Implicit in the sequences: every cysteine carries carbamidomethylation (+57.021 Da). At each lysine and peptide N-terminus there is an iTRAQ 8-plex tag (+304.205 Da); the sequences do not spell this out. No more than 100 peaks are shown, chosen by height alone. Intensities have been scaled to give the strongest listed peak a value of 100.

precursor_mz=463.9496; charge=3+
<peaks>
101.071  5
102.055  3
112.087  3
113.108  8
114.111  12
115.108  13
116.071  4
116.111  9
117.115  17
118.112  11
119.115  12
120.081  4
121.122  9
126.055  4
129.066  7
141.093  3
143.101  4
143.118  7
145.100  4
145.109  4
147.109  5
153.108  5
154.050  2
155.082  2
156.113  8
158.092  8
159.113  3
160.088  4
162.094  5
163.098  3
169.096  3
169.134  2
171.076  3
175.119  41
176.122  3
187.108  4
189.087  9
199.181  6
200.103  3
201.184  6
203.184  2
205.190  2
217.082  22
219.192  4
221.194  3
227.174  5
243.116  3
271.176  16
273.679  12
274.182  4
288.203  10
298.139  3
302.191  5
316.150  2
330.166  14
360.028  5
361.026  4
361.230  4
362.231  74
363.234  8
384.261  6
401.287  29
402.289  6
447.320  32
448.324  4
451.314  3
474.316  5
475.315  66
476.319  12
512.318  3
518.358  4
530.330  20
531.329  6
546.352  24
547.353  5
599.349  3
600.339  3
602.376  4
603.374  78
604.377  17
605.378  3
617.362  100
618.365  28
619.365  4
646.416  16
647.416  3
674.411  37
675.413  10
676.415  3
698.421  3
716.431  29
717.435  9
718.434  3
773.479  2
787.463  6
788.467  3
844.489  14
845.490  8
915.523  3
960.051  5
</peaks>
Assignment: GLAGAVSELLR [secure]
Calculated monoisotopic mass: 1388.8294 Da
Error: -1.8 ppm
Explained intensity: 87%
Cleavages seen: 10 of 10
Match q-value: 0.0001
Source protein: Talin-1 (TLN1, Q9Y490)
Protein positions: 614-624
Species: Homo sapiens
Observed mass: 1388.827 Da
Residues the ladder does not order: none
Fragment annotation:
101.071  AG-CO internal
102.055  immonium E
112.087  immonium R-NH3
113.108  tag reporter
114.111  tag reporter
115.108  tag reporter
116.111  tag reporter
117.115  tag reporter
118.112  tag reporter
119.115  tag reporter
121.122  tag reporter
129.066  AG internal
158.092  y1-NH3
159.113  VS-CO internal
169.096  VS-H2O internal
175.119  y1
176.122  y1 isotope
187.108  VS internal
189.087  SE-CO internal
199.181  LL-CO internal
200.103  AGA internal
217.082  SE internal
227.174  LL internal
271.176  y2-NH3
288.203  y2
298.139  VSE-H2O internal
316.150  VSE internal
330.166  SEL internal
362.231  b1
363.234  b1 isotope
384.261  y3-NH3
401.287  y3
402.289  y3 isotope
447.320  a2
448.324  a2 isotope
475.315  b2
476.319  b2 isotope
512.318  y4-H2O
518.358  a3
530.330  y4
531.329  y4 isotope
546.352  b3
547.353  b3 isotope
599.349  y5-H2O
600.339  y5-NH3
603.374  b4
604.377  b4 isotope
605.378  b4 2nd isotope
617.362  y5
618.365  y5 isotope
619.365  y5 2nd isotope
646.416  a5
647.416  a5 isotope
674.411  b5
675.413  b5 isotope
676.415  b5 2nd isotope
698.421  y6-H2O
716.431  y6
717.435  y6 isotope
718.434  y6 2nd isotope
773.479  b6
787.463  y7
788.467  y7 isotope
844.489  y8
845.490  y8 isotope
915.523  y9

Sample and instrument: Sample from Homo sapiens. Tissue ground in liquid nitrogen, extracted in SDS/DTT/Tris buffer at 95 °C with sonication, tryptic digestion, iTRAQ labelling, LC-MS/MS on a Q Exactive. Sample conditions: material: uterosacral ligament connective tissue. Peptides were produced with trypsin as the protease. The measurements were made on Q Exactive.